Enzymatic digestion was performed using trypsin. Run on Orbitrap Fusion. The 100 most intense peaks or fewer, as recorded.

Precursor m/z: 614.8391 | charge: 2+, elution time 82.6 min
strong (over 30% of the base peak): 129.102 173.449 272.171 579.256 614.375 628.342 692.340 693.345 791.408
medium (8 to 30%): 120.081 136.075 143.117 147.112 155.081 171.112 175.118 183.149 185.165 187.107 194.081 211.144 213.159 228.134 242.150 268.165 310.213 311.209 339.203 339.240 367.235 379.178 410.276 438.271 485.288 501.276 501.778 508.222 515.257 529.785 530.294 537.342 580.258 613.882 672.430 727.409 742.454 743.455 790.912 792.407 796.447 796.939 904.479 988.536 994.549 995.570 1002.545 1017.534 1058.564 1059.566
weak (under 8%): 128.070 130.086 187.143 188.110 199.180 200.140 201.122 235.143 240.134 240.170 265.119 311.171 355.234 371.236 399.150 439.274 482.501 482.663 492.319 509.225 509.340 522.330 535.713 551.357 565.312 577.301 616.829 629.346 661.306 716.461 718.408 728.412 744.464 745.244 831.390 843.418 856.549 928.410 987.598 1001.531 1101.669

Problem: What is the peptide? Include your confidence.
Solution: VAGPLVIAEGM[Oxidation]R [0.99]

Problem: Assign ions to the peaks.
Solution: 143.117 -> a(2); 171.112 -> b(2); 175.118 -> y(1); 200.140 -> a(3); 228.134 -> b(3); 268.165 -> int. GPL; 310.213 -> int. PLV; 339.203 -> int. AGPL; 367.235 -> int. GPLV; 379.178 -> y(3); 410.276 -> a(5); 438.271 -> b(5); 439.274 -> b(5) 13C; 501.276 -> y(9)++; 501.778 -> y(9)++ 13C; 508.222 -> y(4); 509.225 -> y(4) 13C; 515.257 -> y(5)-CH4SO; 529.785 -> y(10)++; 537.342 -> b(6); 565.312 -> y(11)++; 579.256 -> y(5); 580.258 -> y(5) 13C; 628.342 -> y(6)-CH4SO; 629.346 -> y(6)-CH4SO 13C; 692.340 -> y(6); 693.345 -> y(6) 13C; 727.409 -> y(7)-CH4SO; 728.412 -> y(7)-CH4SO 13C; 791.408 -> y(7); 792.407 -> y(7) 13C; 904.479 -> y(8); 1001.531 -> y(9); 1058.564 -> y(10); 1059.566 -> y(10) 13C

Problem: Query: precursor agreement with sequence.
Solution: The calculated m/z comes out at 614.8395, for an error of -0.7 ppm.

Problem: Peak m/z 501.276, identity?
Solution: m/z 501.276 corresponds to y(9)++, i.e. the last 9 residues (PLVIAEGMR), charge 2+.

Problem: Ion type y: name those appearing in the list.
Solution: y1, y3, y4, y5, y6, y7, y8, y9, y10 and y11.